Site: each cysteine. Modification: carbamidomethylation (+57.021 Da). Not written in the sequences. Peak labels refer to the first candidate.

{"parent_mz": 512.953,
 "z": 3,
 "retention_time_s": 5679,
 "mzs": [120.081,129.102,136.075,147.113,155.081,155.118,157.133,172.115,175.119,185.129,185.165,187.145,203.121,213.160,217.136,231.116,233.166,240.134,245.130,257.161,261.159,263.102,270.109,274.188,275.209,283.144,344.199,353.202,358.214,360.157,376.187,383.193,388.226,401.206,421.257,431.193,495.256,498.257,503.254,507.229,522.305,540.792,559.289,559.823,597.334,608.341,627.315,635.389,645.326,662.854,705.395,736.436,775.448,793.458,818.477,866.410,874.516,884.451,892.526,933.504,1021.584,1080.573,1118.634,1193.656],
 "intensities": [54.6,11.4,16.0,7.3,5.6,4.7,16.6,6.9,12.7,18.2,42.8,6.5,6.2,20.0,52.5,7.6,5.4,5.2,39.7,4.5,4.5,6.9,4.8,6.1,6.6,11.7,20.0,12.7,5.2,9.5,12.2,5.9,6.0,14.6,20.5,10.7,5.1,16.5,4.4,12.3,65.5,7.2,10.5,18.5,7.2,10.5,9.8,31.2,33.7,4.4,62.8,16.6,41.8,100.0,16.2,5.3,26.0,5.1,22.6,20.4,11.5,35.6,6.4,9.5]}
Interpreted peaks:
147.113	y_1+ +K
275.209	y_2+ +K
608.341	y_5+ +GFE
705.395	y_6+ +P
353.202	y_6++
818.477	y_7+ +L
933.504	y_8+ +D
1080.573	y_9+ +F
540.792	y_9++
1193.656	y_10+ +L
597.334	y_10++
662.854	y_11++ +M
213.160	b_2+ +IV
344.199	b_3+ +M
129.102	y_1-H2O+
185.165	a_2+
376.187	internal LFD
383.193	internal DLPG
431.193	internal PGFE
507.229	internal MLFD
559.289	internal PGFEK
120.081	Imm-F
Possible sequences:
1. IVMLFDLPGFEKK (confidence 99%)
PTMs: none
Formula: C74H117N15O18S
Calculated monoisotopic mass: 1535.8422 Da
Bond coverage: 9 of 12
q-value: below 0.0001
Protein match: Heat shock protein HSP21 (HSP21, A0A125YS40)
Protein positions: 96-108
Neutral mass: 1535.837 Da

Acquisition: The biological material was derived from Toxoplasma gondii ME49. The study asks how formin 1 (FRM1) in Toxoplasma gondii is positioned at the parasite apex and regulated during the switch from intracellular replication to motility. Proteins bound to beads, likely co-purifying with FRM1, were identified by mass spectrometry; this revealed a complex with a protein methyltransferase. Experimental condition: strain: ME49; extract: in-gel tryptic digest. The proteins underwent trypsin digestion. The mass spectrometer used for acquisition was Orbitrap Eclipse.